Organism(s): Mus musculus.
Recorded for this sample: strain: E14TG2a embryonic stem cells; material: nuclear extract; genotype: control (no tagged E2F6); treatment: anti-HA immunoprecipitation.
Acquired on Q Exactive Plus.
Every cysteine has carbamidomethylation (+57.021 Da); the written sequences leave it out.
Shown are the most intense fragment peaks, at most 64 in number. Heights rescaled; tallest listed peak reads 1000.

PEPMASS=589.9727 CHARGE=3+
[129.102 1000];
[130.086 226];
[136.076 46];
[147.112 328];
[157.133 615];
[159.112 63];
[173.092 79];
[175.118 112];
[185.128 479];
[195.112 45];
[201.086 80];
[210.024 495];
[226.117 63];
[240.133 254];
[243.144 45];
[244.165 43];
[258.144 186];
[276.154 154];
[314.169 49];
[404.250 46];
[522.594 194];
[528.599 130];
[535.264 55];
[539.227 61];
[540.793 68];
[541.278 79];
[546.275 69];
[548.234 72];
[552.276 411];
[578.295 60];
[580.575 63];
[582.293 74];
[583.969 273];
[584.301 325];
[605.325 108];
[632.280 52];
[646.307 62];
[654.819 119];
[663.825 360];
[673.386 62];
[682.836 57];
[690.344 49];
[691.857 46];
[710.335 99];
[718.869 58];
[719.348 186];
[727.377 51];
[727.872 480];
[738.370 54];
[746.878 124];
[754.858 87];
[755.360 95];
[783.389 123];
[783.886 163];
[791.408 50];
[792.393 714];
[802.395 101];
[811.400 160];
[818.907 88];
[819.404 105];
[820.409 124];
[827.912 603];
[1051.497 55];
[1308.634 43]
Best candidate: LAEKYRECLSNKEK
ID confidence: confident
Close rivals: none close
Calculated mass: 1766.8985 Da
Explained intensity: 74%
Bond coverage: 9 of 13
Protein's organism: Mus musculus
Precursor neutral mass: 1766.896 Da
Residues the ladder does not order: R6-L9, S10-N11
Marked peaks:
m/z 129.102: y1-18
m/z 792.393: y12(2+)
m/z 157.133: a2
m/z 827.912: y13(2+)
m/z 727.872: y11(2+)
m/z 185.128: b2
m/z 552.276: y13(3+)
m/z 663.825: y10(2+)
m/z 147.112: y1
m/z 584.301: prec-17(3+)
m/z 583.969: prec-18(3+)
m/z 130.086: y1-17
m/z 258.144: y2-18
m/z 783.886: y12-17(2+)
m/z 811.400: b13(2+)
m/z 276.154: y2
m/z 528.599: y12(3+)
m/z 746.878: b12(2+)
m/z 783.389: y12-18(2+)
m/z 654.819: y10-18(2+)
m/z 605.325: b5
m/z 819.404: y13-17(2+)
m/z 802.395: b13-18(2+)
m/z 818.907: y13-18(2+)
m/z 201.086: int(AE)
m/z 173.092: int(AE-28)
m/z 582.293: b9(2+)
m/z 718.869: y11-18(2+)
m/z 682.836: b11(2+)
m/z 738.370: b12-17(2+)
m/z 314.169: b3
m/z 136.076: immonium Y
m/z 404.250: y3
m/z 243.144: int(NK)
m/z 1308.634: y10-18